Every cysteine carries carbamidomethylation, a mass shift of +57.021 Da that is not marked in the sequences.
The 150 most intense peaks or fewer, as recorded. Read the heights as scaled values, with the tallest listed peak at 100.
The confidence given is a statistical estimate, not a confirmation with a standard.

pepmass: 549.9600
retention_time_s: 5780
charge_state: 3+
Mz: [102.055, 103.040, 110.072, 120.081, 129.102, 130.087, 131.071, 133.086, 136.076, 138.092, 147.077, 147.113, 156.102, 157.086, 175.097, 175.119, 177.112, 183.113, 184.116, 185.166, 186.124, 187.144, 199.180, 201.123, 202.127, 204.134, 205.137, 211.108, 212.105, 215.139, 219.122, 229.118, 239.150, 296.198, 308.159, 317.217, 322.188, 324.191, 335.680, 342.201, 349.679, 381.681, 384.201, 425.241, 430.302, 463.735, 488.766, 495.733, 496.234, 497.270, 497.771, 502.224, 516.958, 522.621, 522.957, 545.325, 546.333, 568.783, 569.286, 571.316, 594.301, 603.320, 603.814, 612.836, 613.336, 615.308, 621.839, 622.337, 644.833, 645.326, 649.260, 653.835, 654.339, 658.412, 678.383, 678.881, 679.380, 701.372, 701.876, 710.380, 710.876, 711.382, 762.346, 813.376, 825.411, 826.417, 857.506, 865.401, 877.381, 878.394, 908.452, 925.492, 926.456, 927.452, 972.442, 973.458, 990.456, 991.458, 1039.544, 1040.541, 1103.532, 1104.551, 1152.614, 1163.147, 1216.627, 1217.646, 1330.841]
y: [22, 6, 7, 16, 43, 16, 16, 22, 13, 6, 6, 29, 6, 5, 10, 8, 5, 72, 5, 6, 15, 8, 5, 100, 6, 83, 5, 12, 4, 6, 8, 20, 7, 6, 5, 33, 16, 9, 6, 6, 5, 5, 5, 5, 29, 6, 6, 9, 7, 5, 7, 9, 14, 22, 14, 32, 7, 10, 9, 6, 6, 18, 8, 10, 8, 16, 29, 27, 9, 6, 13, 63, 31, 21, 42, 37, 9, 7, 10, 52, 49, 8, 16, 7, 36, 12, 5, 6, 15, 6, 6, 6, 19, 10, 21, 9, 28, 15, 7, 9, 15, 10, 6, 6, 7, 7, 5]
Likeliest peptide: EVLTREDM[Oxidation]IDLLGK (0.99)
Mass error: +2.0 ppm
Backbone bonds with an ion: 9 of 13
Measured neutral mass: 1646.858 Da
Stretches of unproven order: E1-V2, R5-M8
Matched peaks:
m/z 102.06: a1
m/z 129.10: y1-H2O
m/z 130.09: y1-NH3
m/z 147.11: y1
m/z 186.12: y2-H2O
m/z 187.14: LT-CO internal
m/z 201.12: a2
m/z 202.13: a2 13C
m/z 204.13: y2
m/z 205.14: y2 13C
m/z 211.11: b2-H2O
m/z 215.14: LT internal
m/z 229.12: b2
m/z 317.22: y3
m/z 324.19: b3-H2O
m/z 342.20: b3
m/z 425.24: b4-H2O
m/z 430.30: y4
m/z 495.73: b8^2
m/z 496.23: b8^2 13C
m/z 502.22: TRED internal
m/z 545.33: y5
m/z 546.33: y5 13C
m/z 571.32: y10-CH4SO^2
m/z 594.30: y10-H2O^2
m/z 603.32: y10^2
m/z 621.84: y11-CH4SO^2
m/z 622.34: y11-CH4SO^2 13C
m/z 644.83: y11-H2O^2
m/z 645.33: y11-NH3^2
m/z 653.84: y11^2
m/z 654.34: y11^2 13C
m/z 658.41: y6
m/z 678.38: y12-CH4SO^2
m/z 678.88: y12-CH4SO^2 13C
m/z 679.38: y12-CH4SO^2 13C2
m/z 701.37: y12-H2O^2
m/z 701.88: y12-H2O^2 13C
m/z 710.38: y12^2
m/z 710.88: y12^2 13C
m/z 711.38: y12^2 13C2
m/z 825.41: b7-H2O
m/z 826.42: b7-H2O 13C
m/z 926.46: b8-CH4SO
m/z 927.45: b8-CH4SO 13C
m/z 972.44: b8-H2O
m/z 990.46: b8
m/z 991.46: b8 13C
m/z 1039.54: b9-CH4SO
m/z 1040.54: b9-CH4SO 13C
m/z 1103.53: b9

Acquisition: The sample comes from Saccharomyces cerevisiae. The study asks how assembly of respiratory complex IV and ATP synthase (complex V) is coordinated in yeast mitochondria, identifying the protein Mra1 as a brake on complex IV assembly. Mitochondria from wild-type and knockout yeast were analysed by complexome profiling (blue-native gel slices) and by differential label-free proteomics of triplicate mitochondrial preparations. Conditions of this sample: material: mitochondria. Digested with trypsin. The spectra were recorded on Orbitrap Exploris 480.